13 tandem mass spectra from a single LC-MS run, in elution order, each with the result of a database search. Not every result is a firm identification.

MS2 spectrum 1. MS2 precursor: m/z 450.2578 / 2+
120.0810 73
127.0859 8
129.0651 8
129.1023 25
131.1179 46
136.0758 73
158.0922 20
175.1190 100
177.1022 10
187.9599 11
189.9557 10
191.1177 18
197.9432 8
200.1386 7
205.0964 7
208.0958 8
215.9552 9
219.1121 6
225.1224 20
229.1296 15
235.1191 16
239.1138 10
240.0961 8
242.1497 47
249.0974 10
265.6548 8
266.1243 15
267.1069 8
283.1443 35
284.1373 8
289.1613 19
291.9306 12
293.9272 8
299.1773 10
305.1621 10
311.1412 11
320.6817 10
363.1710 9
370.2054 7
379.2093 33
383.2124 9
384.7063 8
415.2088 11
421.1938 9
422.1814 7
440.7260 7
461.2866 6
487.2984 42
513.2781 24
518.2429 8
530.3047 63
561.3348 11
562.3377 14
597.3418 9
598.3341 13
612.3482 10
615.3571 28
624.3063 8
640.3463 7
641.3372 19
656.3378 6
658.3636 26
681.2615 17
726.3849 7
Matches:
#1 LQQPSK[Carbamyl]R, good, 85%
Elemental formula: C37H66N14O12 | Calculated mass: 898.4985 Da | Measured neutral mass: 898.501 Da | Order taken from the database: L1-Q2, P4-K6
Marked peaks: y1-NH3+ at 158.0922; y1+ at 175.1190; b2-NH3+ at 225.1224; b2+ at 242.1497; y4++ at 265.6548; y5-H2O++ at 320.6817; b3+ at 370.2054; y6-H2O++ at 384.7063; y4-NH3+ at 513.2781; y4+ at 530.3047; y5-H2O+ at 640.3463; y5-NH3+ at 641.3372; y5+ at 658.3636

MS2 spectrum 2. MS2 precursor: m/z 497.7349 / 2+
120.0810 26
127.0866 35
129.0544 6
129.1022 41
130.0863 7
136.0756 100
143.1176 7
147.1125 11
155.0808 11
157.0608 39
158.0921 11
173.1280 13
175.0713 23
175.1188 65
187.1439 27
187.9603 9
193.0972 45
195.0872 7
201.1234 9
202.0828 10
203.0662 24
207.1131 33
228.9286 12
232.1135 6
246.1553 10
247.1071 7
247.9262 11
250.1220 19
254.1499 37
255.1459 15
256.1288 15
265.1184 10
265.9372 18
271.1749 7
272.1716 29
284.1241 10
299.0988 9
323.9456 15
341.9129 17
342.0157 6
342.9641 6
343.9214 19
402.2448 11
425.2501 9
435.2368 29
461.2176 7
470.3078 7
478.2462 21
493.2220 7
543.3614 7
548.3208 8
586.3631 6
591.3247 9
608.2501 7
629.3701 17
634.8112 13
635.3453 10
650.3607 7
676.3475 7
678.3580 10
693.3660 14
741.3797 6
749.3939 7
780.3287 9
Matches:
#1 SDNSLGK[+43.0058]CK, tentative, 40%
Measured neutral mass: 993.455 Da
Marked peaks: y1-H2O+ at 129.1022; y1-NH3+ at 130.0863; y1+ at 147.1125; a2+ at 175.0713; b2+ at 203.0662; y2-H2O+ at 232.1135; y2+ at 250.1220; b3-H2O+ at 299.0988; y4-NH3+ at 461.2176; y4+ at 478.2462; y5+ at 591.3247; y6+ at 678.3580

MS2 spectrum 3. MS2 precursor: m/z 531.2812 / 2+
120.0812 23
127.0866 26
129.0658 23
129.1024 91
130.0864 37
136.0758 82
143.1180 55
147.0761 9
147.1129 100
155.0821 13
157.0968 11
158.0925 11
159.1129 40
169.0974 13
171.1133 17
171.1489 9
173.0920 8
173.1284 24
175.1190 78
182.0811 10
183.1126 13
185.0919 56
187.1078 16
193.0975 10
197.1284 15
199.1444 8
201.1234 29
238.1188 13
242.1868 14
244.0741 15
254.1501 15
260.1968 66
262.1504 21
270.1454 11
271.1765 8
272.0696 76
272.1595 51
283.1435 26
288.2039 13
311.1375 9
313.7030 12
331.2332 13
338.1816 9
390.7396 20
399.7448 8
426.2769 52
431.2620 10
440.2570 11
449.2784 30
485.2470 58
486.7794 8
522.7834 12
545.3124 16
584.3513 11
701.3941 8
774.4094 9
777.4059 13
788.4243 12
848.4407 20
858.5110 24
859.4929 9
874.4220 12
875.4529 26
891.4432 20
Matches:
#1 AVNSQK[+43.0058]CIR, tentative, 40%
Measured neutral mass: 1060.548 Da
Marked peaks: a2+ at 143.1180; y1-NH3+ at 158.0925; b2+ at 171.1133; y1+ at 175.1190; y2-NH3+ at 271.1765; y2+ at 288.2039; y6+ at 777.4059; y7-NH3+ at 874.4220; y7+ at 891.4432

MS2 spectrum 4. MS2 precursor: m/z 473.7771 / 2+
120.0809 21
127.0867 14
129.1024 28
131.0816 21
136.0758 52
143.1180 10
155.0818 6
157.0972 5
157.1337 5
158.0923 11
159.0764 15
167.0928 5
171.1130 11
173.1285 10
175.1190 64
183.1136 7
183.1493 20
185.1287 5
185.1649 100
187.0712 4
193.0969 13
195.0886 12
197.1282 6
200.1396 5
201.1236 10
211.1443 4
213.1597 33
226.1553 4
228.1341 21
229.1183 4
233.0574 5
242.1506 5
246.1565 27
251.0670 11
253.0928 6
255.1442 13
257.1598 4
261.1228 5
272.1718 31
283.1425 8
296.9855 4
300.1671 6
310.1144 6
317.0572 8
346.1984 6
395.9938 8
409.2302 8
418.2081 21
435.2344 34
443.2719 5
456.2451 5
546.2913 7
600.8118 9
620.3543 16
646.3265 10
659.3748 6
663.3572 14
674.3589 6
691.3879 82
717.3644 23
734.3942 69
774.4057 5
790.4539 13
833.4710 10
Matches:
#1 IVAGK[Carbamyl]PYR, fair, 70%
#2 [Carbamyl]-IVAGKPYR, speculative, 20%
Measured neutral mass: 945.540 Da
Marked peaks (first sequence): imm Y at 136.0758; internal VA-CO at 143.1180; y1-NH3+ at 158.0923; internal VA at 171.1130; y1+ at 175.1190; a2+ at 185.1649; b2+ at 213.1597; internal VAG at 228.1341; internal PY at 261.1228; internal AGK[Carbamyl] at 300.1671; y3-NH3+ at 418.2081; y3+ at 435.2344; y5-NH3+ at 646.3265; y5+ at 663.3572; y6-NH3+ at 717.3644; y6+ at 734.3942

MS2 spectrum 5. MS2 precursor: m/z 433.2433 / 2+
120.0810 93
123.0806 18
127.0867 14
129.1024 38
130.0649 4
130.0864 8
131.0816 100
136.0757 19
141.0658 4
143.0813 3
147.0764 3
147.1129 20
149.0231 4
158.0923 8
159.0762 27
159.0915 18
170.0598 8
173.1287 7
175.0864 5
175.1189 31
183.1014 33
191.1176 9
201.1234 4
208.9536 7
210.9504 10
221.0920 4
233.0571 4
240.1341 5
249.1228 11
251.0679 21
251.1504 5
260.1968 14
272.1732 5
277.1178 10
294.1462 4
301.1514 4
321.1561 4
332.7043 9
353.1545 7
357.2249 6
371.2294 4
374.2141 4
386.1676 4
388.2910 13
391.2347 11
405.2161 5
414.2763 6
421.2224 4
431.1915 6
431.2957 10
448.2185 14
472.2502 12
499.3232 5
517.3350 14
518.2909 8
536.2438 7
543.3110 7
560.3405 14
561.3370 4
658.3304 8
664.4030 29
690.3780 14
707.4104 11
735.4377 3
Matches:
#1 [Carbamyl]-SAFEKIK, tentative, 60%
#2 SAFEK[Carbamyl]IK, speculative, 25%
Measured neutral mass: 864.472 Da
Marked peaks (first sequence): imm F at 120.0810; y1-H2O+ at 129.1024; y1-NH3+ at 130.0864; y1+ at 147.1129; y2+ at 260.1968; a3+ at 321.1561; y5++ at 332.7043; internal EKI at 371.2294; y3+ at 388.2910; internal FEK at 405.2161; y4-H2O+ at 499.3232; y4+ at 517.3350; y5+ at 664.4030; y6+ at 735.4377

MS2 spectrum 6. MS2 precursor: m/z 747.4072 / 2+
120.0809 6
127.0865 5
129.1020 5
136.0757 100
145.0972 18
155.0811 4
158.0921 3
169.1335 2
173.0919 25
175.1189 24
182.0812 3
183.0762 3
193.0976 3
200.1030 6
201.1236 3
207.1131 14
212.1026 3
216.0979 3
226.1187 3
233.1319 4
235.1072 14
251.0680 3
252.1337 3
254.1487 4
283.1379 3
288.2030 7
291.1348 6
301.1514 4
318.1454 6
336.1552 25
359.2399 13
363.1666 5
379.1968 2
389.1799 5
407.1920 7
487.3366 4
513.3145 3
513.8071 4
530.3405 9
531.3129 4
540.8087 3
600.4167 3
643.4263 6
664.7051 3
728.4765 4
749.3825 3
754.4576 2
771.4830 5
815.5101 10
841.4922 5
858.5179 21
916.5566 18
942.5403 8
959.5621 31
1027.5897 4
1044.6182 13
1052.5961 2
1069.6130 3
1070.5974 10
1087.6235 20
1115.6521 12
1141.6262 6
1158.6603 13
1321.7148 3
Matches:
#1 TAYAQTSQIK[Carbamyl]AIR, good, 90%
Elemental formula: C64H108N20O21 | Calculated mass: 1492.7998 Da | Measured neutral mass: 1492.800 Da | Order taken from the database: T1-A2
Marked peaks: imm Y at 136.0757; a2+ at 145.0972; b2-H2O+ at 155.0811; y1-NH3+ at 158.0921; b2+ at 173.0919; y1+ at 175.1189; internal AQ at 200.1030; internal AY-CO at 207.1131; internal SQ at 216.0979; internal AY at 235.1072; internal AQT-H2O at 283.1379; y2+ at 288.2030; internal AQT at 301.1514; b3-H2O+ at 318.1454; b3+ at 336.1552; y3+ at 359.2399; internal YAQ at 363.1666; a4+ at 379.1968; b4-H2O+ at 389.1799; b4+ at 407.1920; y4-NH3+ at 513.3145; y4+ at 530.3405; y5+ at 643.4263; y6-NH3+ at 754.4576; y6+ at 771.4830; y7-NH3+ at 841.4922; y7+ at 858.5179; y8-NH3+ at 942.5403; y8+ at 959.5621; y9-H2O+ at 1069.6130; y9-NH3+ at 1070.5974; y9+ at 1087.6235; y10-NH3+ at 1141.6262; y10+ at 1158.6603; y11+ at 1321.7148

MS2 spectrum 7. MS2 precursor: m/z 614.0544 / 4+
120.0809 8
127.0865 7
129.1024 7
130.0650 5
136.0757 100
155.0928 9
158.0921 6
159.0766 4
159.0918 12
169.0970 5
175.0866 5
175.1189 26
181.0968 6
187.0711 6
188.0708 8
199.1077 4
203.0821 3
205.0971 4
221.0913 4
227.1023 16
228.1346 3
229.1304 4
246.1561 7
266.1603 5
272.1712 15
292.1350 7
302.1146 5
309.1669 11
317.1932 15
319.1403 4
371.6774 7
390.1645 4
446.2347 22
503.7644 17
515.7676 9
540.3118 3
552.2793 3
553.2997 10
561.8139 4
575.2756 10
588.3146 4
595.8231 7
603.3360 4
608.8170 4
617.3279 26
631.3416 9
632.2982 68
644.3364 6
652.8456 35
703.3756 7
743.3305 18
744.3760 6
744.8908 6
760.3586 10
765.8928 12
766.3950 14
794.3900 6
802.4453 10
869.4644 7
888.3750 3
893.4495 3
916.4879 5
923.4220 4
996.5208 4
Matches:
#1 HK[Carbamyl]INSVFHVQAPEYQGEEAAR, fair, 70%
#2 [Carbamyl]-HKINSVFHVQAPEYQGEEAAR, speculative, 15%
Measured neutral mass: 2452.188 Da
Marked peaks (first sequence): imm F at 120.0809; imm Y at 136.0757; y1-NH3+ at 158.0921; internal GE-CO at 159.0766; internal AP at 169.0970; y1+ at 175.1189; internal GE at 187.0711; internal PE-CO at 199.1077; internal PE at 227.1023; internal IN at 228.1346; y2-NH3+ at 229.1304; y2+ at 246.1561; b2+ at 309.1669; y3+ at 317.1932; y7-H2O++ at 371.6774; internal PEY at 390.1645; y4+ at 446.2347; b8++ at 503.7644; b9++ at 553.2997; y5+ at 575.2756; b10-NH3++ at 608.8170; b10++ at 617.3279; y6+ at 632.2982; b11-NH3++ at 644.3364; b11++ at 652.8456; y7-NH3+ at 743.3305; y7+ at 760.3586; b13++ at 765.8928; b13++ M+1 at 766.3950; b7+ at 869.4644; y8+ at 923.4220

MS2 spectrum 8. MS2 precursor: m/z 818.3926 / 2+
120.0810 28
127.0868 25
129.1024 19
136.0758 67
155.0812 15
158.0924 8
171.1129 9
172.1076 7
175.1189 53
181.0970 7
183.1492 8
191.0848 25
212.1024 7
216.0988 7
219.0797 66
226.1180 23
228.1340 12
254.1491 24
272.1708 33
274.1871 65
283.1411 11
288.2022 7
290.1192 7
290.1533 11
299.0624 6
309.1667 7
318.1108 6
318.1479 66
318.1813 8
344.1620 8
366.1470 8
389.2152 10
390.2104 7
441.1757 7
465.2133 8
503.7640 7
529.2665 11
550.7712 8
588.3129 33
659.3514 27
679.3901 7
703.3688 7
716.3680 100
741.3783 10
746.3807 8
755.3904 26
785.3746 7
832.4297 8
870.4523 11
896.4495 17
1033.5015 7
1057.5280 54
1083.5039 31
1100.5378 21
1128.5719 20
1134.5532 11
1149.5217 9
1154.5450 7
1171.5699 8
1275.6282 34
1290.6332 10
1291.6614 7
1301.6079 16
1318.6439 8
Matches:
#1 M[Oxidation]AVFAPQEK[Carbamyl]ADDVR, fair, 70%
Measured neutral mass: 1634.771 Da
Marked peaks: imm F at 120.0810; b2-CH4SO+ at 155.0812; y1-NH3+ at 158.0924; y1+ at 175.1189; a2+ at 191.0848; b2+ at 219.0797; b3-CH4SO+ at 254.1491; y2+ at 274.1871; a3+ at 290.1533; b3+ at 318.1479; internal AVF at 318.1813; y3+ at 389.2152; b4+ at 465.2133; y9++ at 550.7712; y6+ at 746.3807; y9-NH3+ at 1083.5039; y9+ at 1100.5378; y10-NH3+ at 1154.5450; y10+ at 1171.5699; y11-NH3+ at 1301.6079; y11+ at 1318.6439

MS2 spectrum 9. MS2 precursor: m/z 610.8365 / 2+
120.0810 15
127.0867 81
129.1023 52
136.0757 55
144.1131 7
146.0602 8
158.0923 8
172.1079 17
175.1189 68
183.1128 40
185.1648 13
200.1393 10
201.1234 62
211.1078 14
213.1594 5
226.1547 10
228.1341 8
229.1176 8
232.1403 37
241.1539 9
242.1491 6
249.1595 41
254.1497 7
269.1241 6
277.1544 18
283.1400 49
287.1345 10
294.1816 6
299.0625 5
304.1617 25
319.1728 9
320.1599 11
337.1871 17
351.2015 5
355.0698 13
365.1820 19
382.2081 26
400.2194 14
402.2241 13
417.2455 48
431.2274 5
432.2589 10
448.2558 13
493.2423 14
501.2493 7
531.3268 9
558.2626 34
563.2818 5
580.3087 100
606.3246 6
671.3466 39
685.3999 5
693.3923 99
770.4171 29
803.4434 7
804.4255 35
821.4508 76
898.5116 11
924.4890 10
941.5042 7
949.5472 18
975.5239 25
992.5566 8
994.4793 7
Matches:
#1 EVK[Carbamyl]QLYLER, good, 90%
Elemental formula: C54H89N15O17 | Calculated mass: 1219.6561 Da | Measured neutral mass: 1219.658 Da | Order taken from the database: E1-V2
Marked peaks: imm Y at 136.0757; y1-NH3+ at 158.0923; y1+ at 175.1189; a2+ at 201.1234; b2-H2O+ at 211.1078; b2+ at 229.1176; internal QL at 242.1491; internal LY-CO at 249.1595; internal LY at 277.1544; y2-NH3+ at 287.1345; y2+ at 304.1617; b3-H2O+ at 382.2081; b3+ at 400.2194; y6-H2O++ at 402.2241; y3+ at 417.2455; y4-NH3+ at 563.2818; y4+ at 580.3087; y5+ at 693.3923; y6-H2O+ at 803.4434; b6+ at 804.4255; y6+ at 821.4508; y7-NH3+ at 975.5239; y7+ at 992.5566

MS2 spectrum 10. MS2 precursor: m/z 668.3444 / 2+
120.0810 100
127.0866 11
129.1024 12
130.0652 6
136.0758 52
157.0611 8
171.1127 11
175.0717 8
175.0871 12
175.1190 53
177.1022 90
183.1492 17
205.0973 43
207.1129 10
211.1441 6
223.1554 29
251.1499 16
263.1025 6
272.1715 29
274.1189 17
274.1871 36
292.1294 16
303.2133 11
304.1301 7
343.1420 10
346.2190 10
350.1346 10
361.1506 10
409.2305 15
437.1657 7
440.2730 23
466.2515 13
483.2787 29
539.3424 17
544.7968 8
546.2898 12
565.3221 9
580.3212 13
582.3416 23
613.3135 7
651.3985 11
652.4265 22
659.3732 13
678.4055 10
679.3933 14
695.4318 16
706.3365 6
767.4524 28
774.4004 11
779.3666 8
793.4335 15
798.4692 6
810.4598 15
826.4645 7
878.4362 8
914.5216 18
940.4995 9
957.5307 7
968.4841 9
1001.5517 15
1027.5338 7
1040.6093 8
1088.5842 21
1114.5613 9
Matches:
#1 GFSSFDLVHK[Carbamyl]R, good, 90%
Elemental formula: C60H90N18O17 | Calculated mass: 1334.6731 Da | Measured neutral mass: 1334.674 Da | Order taken from the database: G1-F2
Marked peaks: imm F at 120.0810; internal SS-H2O at 157.0611; internal SS at 175.0717; y1+ at 175.1190; a2+ at 177.1022; b2+ at 205.0973; internal FD at 263.1025; b3-H2O+ at 274.1189; b3+ at 292.1294; y2+ at 346.2190; internal SFD at 350.1346; b4-H2O+ at 361.1506; internal SSFD at 437.1657; y3-NH3+ at 466.2515; y3+ at 483.2787; y4-NH3+ at 565.3221; y4+ at 582.3416; y5-NH3+ at 678.4055; y5+ at 695.4318; y6-NH3+ at 793.4335; y6+ at 810.4598; y7-NH3+ at 940.4995; y7+ at 957.5307; y8-NH3+ at 1027.5338; y9-NH3+ at 1114.5613

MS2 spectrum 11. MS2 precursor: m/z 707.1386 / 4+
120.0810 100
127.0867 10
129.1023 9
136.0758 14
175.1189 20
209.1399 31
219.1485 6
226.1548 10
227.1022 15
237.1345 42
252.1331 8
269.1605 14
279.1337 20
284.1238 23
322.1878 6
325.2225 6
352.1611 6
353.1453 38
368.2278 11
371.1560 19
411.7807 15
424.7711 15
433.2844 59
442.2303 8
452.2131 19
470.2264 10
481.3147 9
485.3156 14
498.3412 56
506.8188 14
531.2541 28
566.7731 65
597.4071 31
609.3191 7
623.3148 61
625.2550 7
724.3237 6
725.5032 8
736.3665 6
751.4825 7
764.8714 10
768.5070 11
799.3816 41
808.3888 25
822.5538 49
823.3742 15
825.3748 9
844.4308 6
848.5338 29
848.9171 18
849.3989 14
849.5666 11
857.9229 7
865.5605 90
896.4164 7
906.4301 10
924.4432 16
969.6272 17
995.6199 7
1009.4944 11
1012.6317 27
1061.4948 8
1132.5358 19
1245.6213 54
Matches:
#1 HVDASDVTVHAIPEGSVVFPK[Carbamyl]VPLIR, good, 90%
Elemental formula: C128H205N35O37 | Calculated mass: 2824.5236 Da | Measured neutral mass: 2824.525 Da | Order taken from the database: H1-V2, A4-D6, P13-E14, P23-I25
Marked peaks: imm F at 120.0810; y1+ at 175.1189; a2+ at 209.1399; internal PE at 227.1022; b2+ at 237.1345; internal PK[Carbamyl] at 269.1605; internal PEG at 284.1238; internal HAI at 322.1878; b3+ at 352.1611; internal PK[Carbamyl]V at 368.2278; internal PEGS at 371.1560; y7-NH3++ at 424.7711; y7++ at 433.2844; internal PEGSV at 470.2264; y4-NH3+ at 481.3147; y4+ at 498.3412; y8++ at 506.8188; b10++ at 531.2541; b11++ at 566.7731; y5+ at 597.4071; b12++ at 623.3148; b6+ at 625.2550; b7+ at 724.3237; b14++ at 736.3665; y6-NH3+ at 751.4825; b15++ at 764.8714; y6+ at 768.5070; b16-H2O++ at 799.3816; b16++ at 808.3888; b8+ at 825.3748; y7-NH3+ at 848.5338; b17-H2O++ at 848.9171; b17++ at 857.9229; y7+ at 865.5605; b9-H2O+ at 906.4301; b9+ at 924.4432; y8+ at 1012.6317; b10+ at 1061.4948; b11+ at 1132.5358; b12+ at 1245.6213

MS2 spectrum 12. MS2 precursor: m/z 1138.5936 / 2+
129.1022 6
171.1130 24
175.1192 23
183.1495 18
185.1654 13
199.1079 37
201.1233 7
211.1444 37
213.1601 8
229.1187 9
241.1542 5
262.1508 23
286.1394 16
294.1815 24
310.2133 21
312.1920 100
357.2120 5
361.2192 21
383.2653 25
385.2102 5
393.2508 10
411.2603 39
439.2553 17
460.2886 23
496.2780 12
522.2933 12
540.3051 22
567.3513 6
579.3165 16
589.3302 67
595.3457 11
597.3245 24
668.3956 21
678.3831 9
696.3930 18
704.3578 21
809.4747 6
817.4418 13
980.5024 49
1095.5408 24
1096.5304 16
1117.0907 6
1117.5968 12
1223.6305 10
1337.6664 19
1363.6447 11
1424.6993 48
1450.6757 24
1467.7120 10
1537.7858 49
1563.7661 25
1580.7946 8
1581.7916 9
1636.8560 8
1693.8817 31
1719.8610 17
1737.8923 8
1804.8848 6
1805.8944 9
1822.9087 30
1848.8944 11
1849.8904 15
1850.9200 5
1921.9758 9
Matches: no peptide assigned
Measured neutral mass: 2275.173 Da

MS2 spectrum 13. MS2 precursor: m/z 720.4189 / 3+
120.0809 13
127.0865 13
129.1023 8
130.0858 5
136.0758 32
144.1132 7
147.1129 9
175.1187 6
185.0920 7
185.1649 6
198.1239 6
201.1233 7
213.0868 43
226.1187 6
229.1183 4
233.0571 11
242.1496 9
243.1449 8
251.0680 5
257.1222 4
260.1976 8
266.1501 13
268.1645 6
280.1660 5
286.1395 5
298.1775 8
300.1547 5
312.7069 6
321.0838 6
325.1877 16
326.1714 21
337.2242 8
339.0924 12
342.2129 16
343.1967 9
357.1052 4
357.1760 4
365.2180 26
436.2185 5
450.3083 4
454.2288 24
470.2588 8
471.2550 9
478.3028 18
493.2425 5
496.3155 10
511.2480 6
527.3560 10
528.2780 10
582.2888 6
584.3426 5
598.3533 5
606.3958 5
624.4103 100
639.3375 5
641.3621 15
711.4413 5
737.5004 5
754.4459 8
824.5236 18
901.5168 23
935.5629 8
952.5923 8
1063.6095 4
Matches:
#1 K[Carbamyl]AVADIIPDLQQSLPPAVIK, good, 90%
Elemental formula: C98H167N25O29 | Calculated mass: 2158.2362 Da | Measured neutral mass: 2158.235 Da | Order taken from the database: K1-A2, A4-D5, P8-Q11, P16-V18
Marked peaks: y1-H2O+ at 129.1023; y1-NH3+ at 130.0858; a1+ at 144.1132; y1+ at 147.1129; b4-H2O++ at 198.1239; b2-NH3+ at 226.1187; internal AVA at 242.1496; b2+ at 243.1449; y2+ at 260.1976; internal PPA at 266.1501; internal PAV at 268.1645; internal SLP-H2O at 280.1660; internal VAD at 286.1395; internal SLP at 298.1775; internal ADI at 300.1547; y6++ at 312.7069; b3-NH3+ at 325.1877; internal IPD at 326.1714; b3+ at 342.2129; internal DLQ at 357.1760; internal PPAV at 365.2180; internal PDLQ at 454.2288; internal PPAVI at 478.3028; b5-NH3+ at 511.2480; y5+ at 527.3560; b5+ at 528.2780; internal PDLQQ at 582.2888; y6+ at 624.4103; b6+ at 641.3621; y7+ at 737.5004; b7+ at 754.4459; y8+ at 824.5236; y9-NH3+ at 935.5629; y9+ at 952.5923; y10-NH3+ at 1063.6095

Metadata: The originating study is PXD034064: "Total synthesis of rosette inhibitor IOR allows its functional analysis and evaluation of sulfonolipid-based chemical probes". The study examines the function and protein binding partners of the bacterial sulfonolipid IOR-1A, an inhibitor of rosette formation in the choanoflagellate Salpingoeca rosetta. Synthetic photoaffinity IOR probes were applied to live cells or lysates of S. rosetta and of the bacteria Algoriphagus machipongonensis and Echinicola pacifica. After UV crosslinking, probe-bound proteins were enriched and identified by chemical proteomics. Digested with trypsin.